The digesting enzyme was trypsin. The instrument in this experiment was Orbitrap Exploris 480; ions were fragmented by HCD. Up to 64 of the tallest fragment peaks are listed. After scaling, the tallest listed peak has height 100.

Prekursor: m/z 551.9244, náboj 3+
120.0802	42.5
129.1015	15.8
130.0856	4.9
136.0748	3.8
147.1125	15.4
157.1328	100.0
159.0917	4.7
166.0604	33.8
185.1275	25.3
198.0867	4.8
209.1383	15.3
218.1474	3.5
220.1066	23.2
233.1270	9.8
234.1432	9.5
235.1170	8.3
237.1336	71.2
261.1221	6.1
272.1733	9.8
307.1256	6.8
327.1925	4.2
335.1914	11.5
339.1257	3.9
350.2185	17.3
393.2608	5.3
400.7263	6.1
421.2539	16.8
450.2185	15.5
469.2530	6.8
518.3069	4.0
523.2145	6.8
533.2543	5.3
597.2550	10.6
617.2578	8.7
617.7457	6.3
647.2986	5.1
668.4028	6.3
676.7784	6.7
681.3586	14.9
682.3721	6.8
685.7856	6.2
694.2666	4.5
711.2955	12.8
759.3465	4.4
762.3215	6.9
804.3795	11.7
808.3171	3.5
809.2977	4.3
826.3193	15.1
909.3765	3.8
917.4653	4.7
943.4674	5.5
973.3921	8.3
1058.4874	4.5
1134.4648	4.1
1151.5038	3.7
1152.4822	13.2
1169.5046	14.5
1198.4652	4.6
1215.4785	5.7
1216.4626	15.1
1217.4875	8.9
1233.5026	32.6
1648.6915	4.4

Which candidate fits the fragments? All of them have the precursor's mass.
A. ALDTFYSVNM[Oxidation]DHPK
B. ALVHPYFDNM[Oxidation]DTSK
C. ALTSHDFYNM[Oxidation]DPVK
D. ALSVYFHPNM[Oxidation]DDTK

ALVHPYFDNM[Oxidation]DTSK, listed as B. In terms of matched b and y ions, the counts are 2 for A, 15 for B, 2 for C and 4 for D.

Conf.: very strong
Interpreted peaks:
m/z 147.1125: y1
m/z 234.1432: y2
m/z 335.1914: y3
m/z 450.2185: y4
m/z 597.2550: y5
m/z 711.2955: y6
m/z 826.3193: y7
m/z 973.3921: y8
m/z 1233.5026: y10
m/z 617.2578: y10²⁺
m/z 685.7856: y11²⁺
m/z 185.1275: b2
m/z 421.2539: b4
m/z 518.3069: b5
m/z 943.4674: b8
m/z 129.1015: y1-H2O
m/z 130.0856: y1-NH3
m/z 159.0917: y3-H2O²⁺
m/z 533.2543: y5-CH4SO
m/z 647.2986: y6-CH4SO
m/z 694.2666: y6-NH3
m/z 762.3215: y7-CH4SO
m/z 808.3171: y7-H2O
m/z 809.2977: y7-NH3
m/z 1169.5046: y10-CH4SO
m/z 1215.4785: y10-H2O
m/z 1216.4626: y10-NH3
m/z 676.7784: y11-H2O²⁺
m/z 157.1328: a2
m/z 393.2608: a4
m/z 209.1383: int(VH-CO)
m/z 233.1270: int(PY-CO)
m/z 235.1170: int(HP)
m/z 237.1336: int(VH)
m/z 261.1221: int(PY)
m/z 350.2185: int(LVH)
m/z 523.2145: int(PYFD)
m/z 120.0802: F immonium
m/z 136.0748: Y immonium